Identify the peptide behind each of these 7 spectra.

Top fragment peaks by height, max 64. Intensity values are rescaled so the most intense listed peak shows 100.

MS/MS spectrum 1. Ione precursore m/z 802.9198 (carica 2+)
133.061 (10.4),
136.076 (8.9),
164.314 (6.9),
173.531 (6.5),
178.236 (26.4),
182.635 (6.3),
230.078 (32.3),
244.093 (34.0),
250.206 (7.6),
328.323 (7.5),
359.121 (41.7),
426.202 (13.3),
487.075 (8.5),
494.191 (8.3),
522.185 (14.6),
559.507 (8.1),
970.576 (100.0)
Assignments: 136.076 immonium Y, 244.093 b2, 359.121 b3, 494.191 a4, 522.185 b4, 970.576 y8
Top candidate: NEDYIPLLC[Carbamidomethyl]NILK
Confidence: very likely, 90%
Not ruled out: none close
Modifications: carbamidomethylation on C9
Backbone bonds with an ion: 4 of 12

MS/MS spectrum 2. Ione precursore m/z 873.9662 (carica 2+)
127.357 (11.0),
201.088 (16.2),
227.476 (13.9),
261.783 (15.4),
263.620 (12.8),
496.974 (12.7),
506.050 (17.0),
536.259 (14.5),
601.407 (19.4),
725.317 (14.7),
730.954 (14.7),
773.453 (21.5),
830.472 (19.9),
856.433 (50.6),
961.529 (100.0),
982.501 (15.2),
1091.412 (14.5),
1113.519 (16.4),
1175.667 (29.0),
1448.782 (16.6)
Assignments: 201.088 b2, 601.407 y5, 773.453 y7, 961.529 y9, 1175.667 y11
Top candidate: AEVGSQTLSTGDIVITR
Confidence: very likely, 90%
Not ruled out: none close
Modifications: none
Backbone bonds with an ion: 5 of 16

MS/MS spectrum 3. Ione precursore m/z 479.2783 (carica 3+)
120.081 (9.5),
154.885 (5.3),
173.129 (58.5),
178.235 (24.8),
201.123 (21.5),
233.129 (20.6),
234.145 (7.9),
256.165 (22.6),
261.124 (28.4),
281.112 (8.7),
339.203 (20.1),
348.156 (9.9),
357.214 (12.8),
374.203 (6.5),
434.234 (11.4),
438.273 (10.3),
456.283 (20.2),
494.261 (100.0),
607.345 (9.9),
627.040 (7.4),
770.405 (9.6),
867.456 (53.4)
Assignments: 173.129 a2, 201.123 b2, 233.129 PY-CO internal, 234.145 y2, 256.165 VGV internal, 261.124 PY internal, 339.203 b4-H2O, 348.156 PYS internal, 357.214 b4, 434.234 y7++, 438.273 b5-H2O, 456.283 b5, 494.261 y4, 607.345 y5, 770.405 y6, 867.456 y7
Top candidate: SIVGVIPYLPYSK
Confidence: near certain, 99%
Not ruled out: none close
Modifications: none
Backbone bonds with an ion: 8 of 12

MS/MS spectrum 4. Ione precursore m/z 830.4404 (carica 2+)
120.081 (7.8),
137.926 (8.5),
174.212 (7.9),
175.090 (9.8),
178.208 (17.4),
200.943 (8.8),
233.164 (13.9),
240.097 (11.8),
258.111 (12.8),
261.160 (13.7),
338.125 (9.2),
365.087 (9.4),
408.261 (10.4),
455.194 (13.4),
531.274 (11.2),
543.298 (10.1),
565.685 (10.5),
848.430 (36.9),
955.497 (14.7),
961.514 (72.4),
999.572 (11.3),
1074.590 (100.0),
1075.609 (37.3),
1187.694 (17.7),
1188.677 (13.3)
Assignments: 240.097 b3-H2O, 258.111 b3, 455.194 b5-H2O, 848.430 y7, 961.514 y8, 1074.590 y9, 1187.694 y10
Top candidate: AADNTILLC[Carbamidomethyl]TDLLAR
Confidence: very likely, 90%
Not ruled out: none close
Modifications: carbamidomethylation on C9
Backbone bonds with an ion: 5 of 14

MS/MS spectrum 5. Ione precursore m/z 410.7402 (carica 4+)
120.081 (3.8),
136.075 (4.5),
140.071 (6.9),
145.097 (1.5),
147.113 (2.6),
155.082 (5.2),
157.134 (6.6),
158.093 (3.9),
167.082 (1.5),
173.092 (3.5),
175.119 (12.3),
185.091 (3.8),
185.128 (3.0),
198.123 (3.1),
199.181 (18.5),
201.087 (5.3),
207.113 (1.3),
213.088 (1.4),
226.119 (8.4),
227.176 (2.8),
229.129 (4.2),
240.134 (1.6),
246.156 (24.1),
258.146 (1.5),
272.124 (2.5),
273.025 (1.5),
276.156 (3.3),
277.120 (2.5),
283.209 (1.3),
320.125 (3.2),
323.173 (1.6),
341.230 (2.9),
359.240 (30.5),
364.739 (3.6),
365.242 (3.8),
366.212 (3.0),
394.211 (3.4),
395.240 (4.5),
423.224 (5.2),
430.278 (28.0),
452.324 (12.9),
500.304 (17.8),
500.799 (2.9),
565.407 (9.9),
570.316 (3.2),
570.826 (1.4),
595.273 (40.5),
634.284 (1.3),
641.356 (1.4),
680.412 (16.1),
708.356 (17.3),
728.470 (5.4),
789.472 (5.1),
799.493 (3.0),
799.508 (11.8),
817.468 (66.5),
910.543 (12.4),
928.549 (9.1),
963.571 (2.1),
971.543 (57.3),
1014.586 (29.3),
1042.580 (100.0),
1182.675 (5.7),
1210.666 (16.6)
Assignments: 155.082 PG internal, 157.134 a2, 158.093 y1-NH3, 175.119 y1, 185.128 b2, 226.119 PGA internal, 229.129 y2-NH3, 240.134 APA internal, 246.156 y2, 323.173 PGAP internal, 341.230 b3, 359.240 y3, 394.211 PGAPA internal, 430.278 y4, 570.316 b11++, 641.356 b13++, 680.412 b6, 789.472 a7, 817.468 b7, 971.543 b9, 1014.586 a10, 1042.580 b10, 1182.675 a12, 1210.666 b12
Top candidate: ALRPLEHPGAPAALAR
Confidence: near certain, 99%
Not ruled out: none close
Modifications: none
Backbone bonds with an ion: 11 of 15

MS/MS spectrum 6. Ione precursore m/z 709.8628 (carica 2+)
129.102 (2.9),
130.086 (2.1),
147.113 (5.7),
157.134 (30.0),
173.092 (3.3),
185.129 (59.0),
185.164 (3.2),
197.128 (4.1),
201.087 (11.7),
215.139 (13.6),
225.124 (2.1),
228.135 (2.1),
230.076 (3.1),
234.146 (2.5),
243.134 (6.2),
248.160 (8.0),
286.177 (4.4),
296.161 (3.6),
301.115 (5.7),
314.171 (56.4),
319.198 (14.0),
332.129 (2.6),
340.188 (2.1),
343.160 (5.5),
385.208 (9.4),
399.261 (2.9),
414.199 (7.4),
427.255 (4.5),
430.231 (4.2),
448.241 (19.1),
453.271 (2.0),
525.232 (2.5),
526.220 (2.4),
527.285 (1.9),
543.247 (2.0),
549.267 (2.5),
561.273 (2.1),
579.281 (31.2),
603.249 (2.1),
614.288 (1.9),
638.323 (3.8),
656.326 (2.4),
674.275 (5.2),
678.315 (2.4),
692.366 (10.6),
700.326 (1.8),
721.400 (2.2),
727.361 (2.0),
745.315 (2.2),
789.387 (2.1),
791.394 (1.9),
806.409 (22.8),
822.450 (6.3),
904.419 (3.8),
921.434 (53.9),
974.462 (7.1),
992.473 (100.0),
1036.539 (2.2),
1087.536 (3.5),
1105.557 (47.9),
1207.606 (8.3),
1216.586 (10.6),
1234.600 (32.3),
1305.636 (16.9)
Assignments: 129.102 y1-H2O, 130.086 y1-NH3, 147.113 y1, 157.134 a2, 173.092 AT internal, 185.129 b2, 201.087 AE internal, 215.139 EL-CO internal, 225.124 EL-H2O internal, 228.135 NI internal, 230.076 DN internal, 243.134 EL internal, 248.160 y2, 286.177 a3, 296.161 b3-H2O, 301.115 ADN internal, 314.171 b3, 319.198 y3, 332.129 MEA internal, 343.160 DNI internal, 385.208 AELA internal, 399.261 a4, 414.199 LADN internal, 427.255 b4, 430.231 y4-H2O, 448.241 y4, 561.273 y5-H2O, 579.281 y5, 692.366 y6, 727.361 b7, 789.387 y7-NH3, 806.409 y7, 921.434 y8, 974.462 y9-H2O, 992.473 y9, 1105.557 y10, 1216.586 y11-H2O, 1234.600 y11, 1305.636 y12
Top candidate: LAELADNIMEATK
Confidence: near certain, 99%
Not ruled out: none close
Modifications: none
Backbone bonds with an ion: 12 of 12

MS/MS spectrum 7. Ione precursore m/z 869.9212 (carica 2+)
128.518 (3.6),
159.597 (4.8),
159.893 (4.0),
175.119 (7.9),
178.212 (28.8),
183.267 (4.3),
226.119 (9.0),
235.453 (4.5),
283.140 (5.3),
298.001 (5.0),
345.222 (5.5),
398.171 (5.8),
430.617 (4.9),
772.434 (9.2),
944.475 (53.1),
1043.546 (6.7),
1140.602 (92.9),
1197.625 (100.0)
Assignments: 175.119 y1, 226.119 PQ internal, 283.140 GPQ internal, 345.222 y3, 772.434 y7, 944.475 y9, 1043.546 y10, 1140.602 y11, 1197.625 y12
Top candidate: GDSGPQGPVGDEGLQGIR
Confidence: very likely, 90%
Not ruled out: none close
Modifications: none
Backbone bonds with an ion: 7 of 17

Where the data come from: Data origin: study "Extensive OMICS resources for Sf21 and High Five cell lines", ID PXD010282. Organisms in this study: Spodoptera frugiperda and Trichoplusia ni. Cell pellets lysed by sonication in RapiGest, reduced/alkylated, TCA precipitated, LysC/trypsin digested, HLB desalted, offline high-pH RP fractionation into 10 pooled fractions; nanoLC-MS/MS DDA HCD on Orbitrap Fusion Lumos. Proteolysis was carried out with trypsin. Peaks come from MaxQuant's processed lists, in which most multiply charged fragments are given as 1+.